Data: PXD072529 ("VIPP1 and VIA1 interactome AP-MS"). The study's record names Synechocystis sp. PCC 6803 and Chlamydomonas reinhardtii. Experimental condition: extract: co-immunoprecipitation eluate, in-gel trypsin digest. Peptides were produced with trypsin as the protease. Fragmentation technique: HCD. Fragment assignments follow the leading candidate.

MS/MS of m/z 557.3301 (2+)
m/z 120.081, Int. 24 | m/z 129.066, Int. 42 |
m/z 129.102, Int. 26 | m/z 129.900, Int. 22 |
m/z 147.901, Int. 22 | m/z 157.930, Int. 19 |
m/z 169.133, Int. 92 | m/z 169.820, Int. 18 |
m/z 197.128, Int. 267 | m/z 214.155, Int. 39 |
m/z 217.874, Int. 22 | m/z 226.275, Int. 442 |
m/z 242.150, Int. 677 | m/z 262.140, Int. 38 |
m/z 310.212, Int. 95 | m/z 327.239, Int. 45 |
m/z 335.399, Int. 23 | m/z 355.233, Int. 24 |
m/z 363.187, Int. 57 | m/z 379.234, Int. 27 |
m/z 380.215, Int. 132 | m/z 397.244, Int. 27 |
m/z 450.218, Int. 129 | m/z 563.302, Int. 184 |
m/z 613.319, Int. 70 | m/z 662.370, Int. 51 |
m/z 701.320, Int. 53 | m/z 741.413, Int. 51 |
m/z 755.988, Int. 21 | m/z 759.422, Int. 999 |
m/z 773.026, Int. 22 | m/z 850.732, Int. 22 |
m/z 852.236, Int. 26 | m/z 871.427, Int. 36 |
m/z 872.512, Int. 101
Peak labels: b2 = 129.066; y1-H2O = 129.102; internal-PV-CO = 169.133; internal-PV = 197.128; a3 = 214.155; b3 = 242.150; y2 = 262.140; internal-LPV = 310.212; a4 = 327.239; b4 = 355.233; y3 = 363.187; y7(2+) = 380.215; internal-PVLS = 397.244; y4 = 450.218; y5 = 563.302; internal-PVLSTD = 613.319; y6 = 662.370; y7-H2O = 741.413; y7 = 759.422; y8 = 872.512
Suggested sequence: GALLPVLSTDK
Assignment confidence: 0.99
Calculated mass: 1112.6441 Da
Mass error: +1.4 ppm
Share of listed intensity explained: 80%
Bonds covered: 8 of 10
Source protein: Phosphate acetyltransferase (CHLRE_17g699000v5, A0A2K3CNT9)
Residues: 411-421
Species: Chlamydomonas reinhardtii
Observed mass: 1112.646 Da